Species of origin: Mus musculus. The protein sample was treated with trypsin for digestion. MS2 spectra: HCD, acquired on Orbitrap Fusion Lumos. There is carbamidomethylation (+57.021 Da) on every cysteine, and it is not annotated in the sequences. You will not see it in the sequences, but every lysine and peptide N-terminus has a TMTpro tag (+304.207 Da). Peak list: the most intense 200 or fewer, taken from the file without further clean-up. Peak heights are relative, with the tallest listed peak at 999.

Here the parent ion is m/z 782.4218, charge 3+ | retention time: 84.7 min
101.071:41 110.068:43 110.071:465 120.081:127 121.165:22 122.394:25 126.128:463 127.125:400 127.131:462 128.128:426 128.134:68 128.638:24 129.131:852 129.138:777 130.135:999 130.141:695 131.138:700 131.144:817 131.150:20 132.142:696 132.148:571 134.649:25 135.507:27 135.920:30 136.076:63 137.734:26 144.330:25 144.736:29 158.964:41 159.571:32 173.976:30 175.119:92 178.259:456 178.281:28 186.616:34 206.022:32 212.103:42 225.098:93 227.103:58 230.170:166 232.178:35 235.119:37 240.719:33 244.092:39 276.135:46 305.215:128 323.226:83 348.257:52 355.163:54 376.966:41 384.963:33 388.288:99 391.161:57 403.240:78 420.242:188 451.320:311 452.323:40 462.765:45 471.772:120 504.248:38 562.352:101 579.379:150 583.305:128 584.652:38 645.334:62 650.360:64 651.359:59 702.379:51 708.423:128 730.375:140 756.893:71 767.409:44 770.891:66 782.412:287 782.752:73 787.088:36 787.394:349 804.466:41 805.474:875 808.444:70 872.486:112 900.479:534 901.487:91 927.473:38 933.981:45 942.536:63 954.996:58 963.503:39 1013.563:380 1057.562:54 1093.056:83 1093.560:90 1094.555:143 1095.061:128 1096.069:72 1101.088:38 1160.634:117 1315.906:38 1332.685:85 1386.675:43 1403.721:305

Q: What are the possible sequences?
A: DYFGLLFQDHPEQK, probability 99%

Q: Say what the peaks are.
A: 101.071 = imm(Q) | 110.071 = imm(H) | 120.081 = imm(F) | 126.128 = tag reporter | 127.125 = tag reporter | 127.131 = tag reporter | 128.128 = tag reporter | 128.134 = tag reporter | 129.131 = tag reporter | 129.138 = tag reporter | 130.135 = tag reporter | 130.141 = tag reporter | 131.138 = tag reporter | 131.144 = tag reporter | 131.150 = tag reporter | 132.142 = tag reporter | 132.148 = tag reporter | 136.076 = imm(Y) | 227.103 = int. PE | 235.119 = int. HP | 244.092 = int. QD | 276.135 = int. FQ | 305.215 = tag ion | 355.163 = int. PEQ | 391.161 = int. FQD | 403.240 = y4 2+ | 420.242 = b1 | 451.320 = y1 | 452.323 = y1 M+1 | 462.765 = y5-H2O 2+ | 471.772 = y5 2+ | 504.248 = int. LFQD | 562.352 = y2-NH3 | 579.379 = y2 | 583.305 = b2 | 702.379 = a3 | 708.423 = y3 | 730.375 = b3 | 770.891 = b10 2+ | 787.394 = b4 | 805.474 = y4 | 808.444 = y11 2+ | 872.486 = a5 | 900.479 = b5 | 901.487 = b5 M+1 | 942.536 = y5 | 954.996 = y13-NH3 2+ | 963.503 = y13 2+ | 1013.563 = b6 | 1057.562 = y6 | 1160.634 = b7 | 1332.685 = y8 | 1403.721 = b9

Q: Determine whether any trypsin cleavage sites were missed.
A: It has none.

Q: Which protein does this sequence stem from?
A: Band 4.1-like protein 2 (Epb41l2, O70318), residues 250 to 263.